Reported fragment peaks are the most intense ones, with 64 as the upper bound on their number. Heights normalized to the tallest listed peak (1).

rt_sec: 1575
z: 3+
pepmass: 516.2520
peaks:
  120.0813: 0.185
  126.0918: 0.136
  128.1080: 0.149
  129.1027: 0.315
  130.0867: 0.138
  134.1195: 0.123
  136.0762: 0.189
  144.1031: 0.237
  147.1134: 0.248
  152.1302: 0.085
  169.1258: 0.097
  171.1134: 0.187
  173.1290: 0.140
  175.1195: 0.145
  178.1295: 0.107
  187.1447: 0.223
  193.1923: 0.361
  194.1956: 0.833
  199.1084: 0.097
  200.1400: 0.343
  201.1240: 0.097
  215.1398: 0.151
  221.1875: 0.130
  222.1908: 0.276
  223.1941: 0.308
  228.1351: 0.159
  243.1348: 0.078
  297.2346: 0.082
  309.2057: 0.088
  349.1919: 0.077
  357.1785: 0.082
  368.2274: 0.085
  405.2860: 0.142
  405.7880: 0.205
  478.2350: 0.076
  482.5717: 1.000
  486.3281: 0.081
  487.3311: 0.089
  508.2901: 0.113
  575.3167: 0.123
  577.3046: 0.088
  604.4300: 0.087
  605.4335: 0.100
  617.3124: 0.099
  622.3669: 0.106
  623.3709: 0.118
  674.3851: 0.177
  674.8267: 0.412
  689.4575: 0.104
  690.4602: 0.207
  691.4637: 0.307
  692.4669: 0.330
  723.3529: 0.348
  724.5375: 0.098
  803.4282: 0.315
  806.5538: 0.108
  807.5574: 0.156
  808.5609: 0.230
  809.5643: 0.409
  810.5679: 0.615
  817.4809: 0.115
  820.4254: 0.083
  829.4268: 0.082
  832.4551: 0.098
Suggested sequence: TPDENGLDKVEAMK
Estimated confidence: good, 90%
Chemical formula: C64H107N17O25S; Precursor mass error: -0.2 ppm; Share of listed intensity explained: 25%; Measured neutral mass: 1545.734 Da; Residues whose order the peaks leave open: E4-L7, D8-K9, A12-M13
Annotated peaks:
- y13+++, 482.5717
- y12++, 674.8267
- y13++, 723.3529
- y1-H2O, 129.1027
- y1, 147.1134
- a2, 171.1134
- y1-NH3, 130.0867
- y11++, 617.3124
- b2, 199.1084
- y5, 577.3046
- y7, 820.4254
- y3, 349.1919
- y4, 478.2350

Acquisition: The sample: organism: mouse cecal microbiota; treatment: 100% U-13C glucose labelling; medium: deoxygenated M9 medium with 0.3 g/L sodium thioglycolate; setting: anaerobic incubation. Protease for the digest: trypsin. Which instrument and fragmentation? Orbitrap Fusion Lumos and HCD.